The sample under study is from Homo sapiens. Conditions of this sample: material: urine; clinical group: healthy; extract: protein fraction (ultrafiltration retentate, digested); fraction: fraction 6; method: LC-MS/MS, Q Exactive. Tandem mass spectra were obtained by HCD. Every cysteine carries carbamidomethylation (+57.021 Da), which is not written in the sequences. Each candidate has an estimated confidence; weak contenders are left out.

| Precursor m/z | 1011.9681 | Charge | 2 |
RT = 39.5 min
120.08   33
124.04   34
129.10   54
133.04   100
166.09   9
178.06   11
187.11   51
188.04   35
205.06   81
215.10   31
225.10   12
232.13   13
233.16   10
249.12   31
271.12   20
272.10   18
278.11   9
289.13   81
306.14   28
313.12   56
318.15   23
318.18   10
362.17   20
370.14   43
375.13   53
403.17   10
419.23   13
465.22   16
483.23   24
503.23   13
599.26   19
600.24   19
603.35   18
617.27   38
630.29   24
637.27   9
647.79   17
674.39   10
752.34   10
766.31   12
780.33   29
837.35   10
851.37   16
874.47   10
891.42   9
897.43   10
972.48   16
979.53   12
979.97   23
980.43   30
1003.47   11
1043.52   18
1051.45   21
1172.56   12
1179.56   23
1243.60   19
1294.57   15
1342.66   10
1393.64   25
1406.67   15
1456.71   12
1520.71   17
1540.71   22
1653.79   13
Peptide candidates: {"DVCKNYAEAKDVFLGM[Oxidation]F": "99%"}
Molecular formula: C90H135N21O28S2
Calculated monoisotopic mass: 2021.9227 Da
Precursor error: -0.5 ppm
Share of listed intensity explained: 76%
Backbone bonds with an ion: 14 of 16
Protein: Albumin (ALB, P02768)
Position in protein: 338-354
Precursor neutral mass: 2021.922 Da
Order not fixed by the main ion series: D1-V2, K10-D11
Assigned peaks:
m/z 120.08: F immonium
m/z 133.04: C(cam) immonium
m/z 166.09: y1
m/z 187.11: a2
m/z 205.06: internal-GM[Oxidation]
m/z 215.10: b2
m/z 249.12: y2-64
m/z 278.11: internal-NY
m/z 289.13: internal-CK
m/z 306.14: y3-64
m/z 313.12: y2
m/z 318.15: internal-LGM[Oxidation]
m/z 318.18: internal-FLG
m/z 362.17: internal-DVF
m/z 370.14: y3
m/z 375.13: b3
m/z 403.17: internal-CKN
m/z 419.23: y4-64
m/z 465.22: y4-18
m/z 483.23: y4
m/z 503.23: b4
m/z 599.26: b5-18
m/z 600.24: b5-17
m/z 617.27: b5
m/z 630.29: y5
m/z 647.79: b11(2+)
m/z 752.34: y13-17(2+)
m/z 780.33: b6
m/z 851.37: b7
m/z 972.48: y8
m/z 979.53: y9-64
m/z 979.97: prec-64(2+)
m/z 1043.52: y9
m/z 1051.45: b9
m/z 1172.56: y10
m/z 1243.60: y11
m/z 1294.57: b11
m/z 1342.66: y12-64
m/z 1393.64: b12
m/z 1406.67: y12
m/z 1456.71: y13-64
m/z 1520.71: y13
m/z 1540.71: b13
m/z 1653.79: b14